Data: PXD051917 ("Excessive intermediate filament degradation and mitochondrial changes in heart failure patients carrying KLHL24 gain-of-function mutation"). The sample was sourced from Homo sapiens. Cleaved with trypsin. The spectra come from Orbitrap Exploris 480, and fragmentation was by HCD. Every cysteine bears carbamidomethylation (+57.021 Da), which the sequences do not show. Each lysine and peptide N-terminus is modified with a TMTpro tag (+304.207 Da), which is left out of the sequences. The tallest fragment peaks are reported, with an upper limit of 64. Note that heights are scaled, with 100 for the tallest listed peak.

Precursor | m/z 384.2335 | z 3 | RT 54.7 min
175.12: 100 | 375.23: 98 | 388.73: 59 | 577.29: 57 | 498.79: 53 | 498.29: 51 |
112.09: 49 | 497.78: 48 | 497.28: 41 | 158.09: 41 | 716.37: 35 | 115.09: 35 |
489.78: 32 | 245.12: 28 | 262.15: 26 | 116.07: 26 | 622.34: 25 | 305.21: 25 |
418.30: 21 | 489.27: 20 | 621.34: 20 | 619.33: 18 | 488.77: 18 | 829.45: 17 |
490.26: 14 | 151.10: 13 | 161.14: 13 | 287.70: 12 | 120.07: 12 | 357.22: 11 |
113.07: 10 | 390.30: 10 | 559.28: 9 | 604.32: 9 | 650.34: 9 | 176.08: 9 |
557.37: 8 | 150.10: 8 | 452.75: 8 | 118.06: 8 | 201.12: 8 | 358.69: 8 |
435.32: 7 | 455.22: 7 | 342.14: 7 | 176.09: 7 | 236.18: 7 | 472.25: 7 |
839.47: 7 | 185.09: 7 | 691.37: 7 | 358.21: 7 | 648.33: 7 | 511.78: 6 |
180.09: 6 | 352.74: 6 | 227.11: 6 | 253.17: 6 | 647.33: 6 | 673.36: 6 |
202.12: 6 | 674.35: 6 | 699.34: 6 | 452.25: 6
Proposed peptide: LRSDLSR (prob. 99%)
Mods: only the fixed ones
Precursor mass error: -0.3 ppm
Residues the ladder does not order: none
Annotation: 175.12: y(1) | 262.15: y(2) | 375.23: y(3) | 490.26: y(4) | 577.29: y(5) | 418.30: b(1) | 287.70: b(2)^2 | 388.73: b(4)^2 | 158.09: y(1)-17 | 245.12: y(2)-17 | 357.22: y(3)-18 | 358.21: y(3)-17 | 472.25: y(4)-18 | 559.28: y(5)-18 | 716.37: y(6)-17 | 358.69: y(6)-17^2 | 557.37: b(2)-17 | 390.30: a(1) | 201.12: int(LS) | 112.09: immonium R-17 | 305.21: tag ion